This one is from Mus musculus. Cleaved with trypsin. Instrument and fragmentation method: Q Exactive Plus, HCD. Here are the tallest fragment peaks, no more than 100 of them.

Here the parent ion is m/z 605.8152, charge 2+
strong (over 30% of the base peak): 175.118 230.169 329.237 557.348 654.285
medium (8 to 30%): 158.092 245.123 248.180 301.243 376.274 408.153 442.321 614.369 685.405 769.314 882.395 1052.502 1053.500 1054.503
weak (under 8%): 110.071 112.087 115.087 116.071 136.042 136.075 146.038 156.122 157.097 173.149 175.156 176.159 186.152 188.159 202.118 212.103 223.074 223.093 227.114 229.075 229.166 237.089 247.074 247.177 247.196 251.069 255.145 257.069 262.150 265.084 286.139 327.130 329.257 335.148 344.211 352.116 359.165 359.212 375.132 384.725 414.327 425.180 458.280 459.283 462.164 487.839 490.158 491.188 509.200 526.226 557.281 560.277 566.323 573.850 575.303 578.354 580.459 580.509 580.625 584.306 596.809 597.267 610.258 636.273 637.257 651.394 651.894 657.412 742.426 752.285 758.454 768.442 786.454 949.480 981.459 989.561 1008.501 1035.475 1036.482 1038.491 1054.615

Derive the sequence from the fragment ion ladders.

A precursor at m/z 605.8152 with charge 2+ means a neutral mass of 1209.616 Da.

y series, read from the C-terminus, beginning at water plus a proton (19.018):
y1 175.118: +156.100 = R
y2 262.150: +87.032 = S
y3 425.180: +163.030 = M(+31.99)
y4 526.226: +101.046 = T
y5 597.267: +71.041 = A
y6 654.285: +57.018 = G
y7 769.314: +115.029 = D
y8 882.395: +113.081 = L/I
Subtract the last y ion from the whole peptide (MH+): 328.23 = V with the terminal +229.16

The b series goes from the N-terminus, and its starting value is a proton (1.007):
b1 329.237: +328.230 = V with the terminal +229.16
b2 442.321: +113.084 = L/I
b3 557.348: +115.027 = D
b4 614.369: +57.021 = G
b5 685.405: +71.036 = A
b6 786.454: +101.049 = T
b7 949.480: +163.026 = M(+31.99)
Subtracting water and the last b ion from MH+: 243.13 = a gap that may be R + S (this step gives no order)

Match = (+229.16)-VIDGATM(+31.99)SR, mass (calc.) = 1209.623 Da. Caveat: nothing in these steps tells L from I.

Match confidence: 90%
Annotation: {"cleaved tag": 230.169, "y6": 654.285, "b1": 329.237, "b3": 557.348, "y1": 175.118, "a1": 301.243, "y8": 882.395, "b5": 685.405, "y1-17": 158.092, "y2-17": 245.123, "y7": 769.314, "b2": 442.321, "b4": 614.369, "y3-17": 408.153, "b6-18": 768.442, "internal TM(+31.99)": 265.084, "imm. R-17": 112.087, "precursor-18(2+)": 596.809, "b6": 786.454, "y2": 262.150, "y6-17": 637.257, "y4-17": 509.200, "a5": 657.412, "internal TM(+31.99)S": 352.116, "internal M(+31.99)S": 251.069, "b7": 949.480, "y6-18": 636.273, "internal M(+31.99)S-28": 223.074, "internal TM(+31.99)-18": 247.074, "y3": 425.180, "a2": 414.327, "y7-17": 752.285, "y4": 526.226, "y5": 597.267, "internal IDG": 286.139, "a6": 758.454, "internal TM(+31.99)-28": 237.089}